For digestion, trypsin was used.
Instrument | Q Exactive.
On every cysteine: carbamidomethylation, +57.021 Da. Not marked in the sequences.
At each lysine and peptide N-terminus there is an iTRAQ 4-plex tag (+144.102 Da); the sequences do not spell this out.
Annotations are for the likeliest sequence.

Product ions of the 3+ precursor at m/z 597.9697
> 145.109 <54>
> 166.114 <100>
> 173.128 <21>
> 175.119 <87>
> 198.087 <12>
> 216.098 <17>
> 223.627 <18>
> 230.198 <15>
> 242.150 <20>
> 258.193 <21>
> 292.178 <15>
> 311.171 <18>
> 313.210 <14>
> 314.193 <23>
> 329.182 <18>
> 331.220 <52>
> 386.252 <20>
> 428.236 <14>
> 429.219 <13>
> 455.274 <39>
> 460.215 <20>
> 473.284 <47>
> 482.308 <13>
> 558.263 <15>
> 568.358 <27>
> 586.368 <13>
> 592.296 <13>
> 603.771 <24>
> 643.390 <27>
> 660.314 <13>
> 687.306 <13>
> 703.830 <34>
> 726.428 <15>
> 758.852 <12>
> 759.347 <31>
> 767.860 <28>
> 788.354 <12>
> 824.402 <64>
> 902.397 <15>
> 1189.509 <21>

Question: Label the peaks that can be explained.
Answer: 175.119 (y1) | 331.220 (y2) | 166.114 (y2++) | 223.627 (y3++) | 460.215 (y7++) | 603.771 (y10++) | 660.314 (y11++) | 703.830 (y12++) | 767.860 (y13++) | 258.193 (b1) | 386.252 (b2) | 473.284 (b3) | 586.368 (b4) | 643.390 (b5) | 313.210 (y2-H2O) | 314.193 (y2-NH3) | 428.236 (y3-H2O) | 429.219 (y3-NH3) | 558.263 (y4-NH3) | 687.306 (y5-NH3) | 788.354 (y6-NH3) | 902.397 (y7-NH3) | 1189.509 (y10-NH3) | 758.852 (y13-H2O++) | 759.347 (y13-NH3++) | 455.274 (b3-H2O) | 568.358 (b4-H2O) | 726.428 (b6-H2O) | 230.198 (a1) | 592.296 (p-NH3+++) | 198.087 (internal QS-H2O) | 216.098 (internal QS) | 311.171 (internal QSI-H2O) | 329.182 (internal QSI) | 145.109 (whole tag)

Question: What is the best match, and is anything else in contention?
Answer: LQSIGTENTEEN(deam)RR
Reliability: high, 99%

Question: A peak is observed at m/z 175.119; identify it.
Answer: The peak at m/z 175.119 is the ion y1, which here means the last residue (R), charge 1+.

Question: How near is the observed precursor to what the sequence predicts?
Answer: Expected m/z 597.9700; deviation -0.4 ppm.

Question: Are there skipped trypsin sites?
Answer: 1, located after R13.

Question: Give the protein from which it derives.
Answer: Fructose-bisphosphate aldolase A (Aldoa, P05064), residues 44 to 57 (not unique: other genes encoding it, 2).